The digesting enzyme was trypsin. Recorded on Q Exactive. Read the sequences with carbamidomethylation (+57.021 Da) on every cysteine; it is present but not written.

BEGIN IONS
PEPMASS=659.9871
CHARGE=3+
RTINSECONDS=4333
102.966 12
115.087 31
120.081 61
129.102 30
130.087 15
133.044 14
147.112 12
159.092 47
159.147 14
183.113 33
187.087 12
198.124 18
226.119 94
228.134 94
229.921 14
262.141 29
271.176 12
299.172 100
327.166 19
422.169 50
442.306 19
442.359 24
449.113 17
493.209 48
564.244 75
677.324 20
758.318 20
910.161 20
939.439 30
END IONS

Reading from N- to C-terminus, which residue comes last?
Lysine (K)

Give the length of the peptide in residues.
Number of residues: 18.

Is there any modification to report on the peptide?
None to report.

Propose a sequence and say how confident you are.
{"AGVAVPQTWEDFLAACDK": "firm, 99%"}

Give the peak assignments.
- 120.081: F immonium
- 129.102: y1-H2O
- 130.087: y1-NH3
- 133.044: C(cam) immonium
- 147.112: y1
- 159.092: W immonium
- 198.124: internal-PQ-CO
- 226.119: internal-PQ
- 228.134: b3
- 262.141: y2
- 271.176: a4
- 299.172: b4
- 327.166: internal-PQT
- 422.169: y3
- 493.209: y4
- 564.244: y5
- 677.324: y6
- 939.439: y8

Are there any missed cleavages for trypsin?
It has none.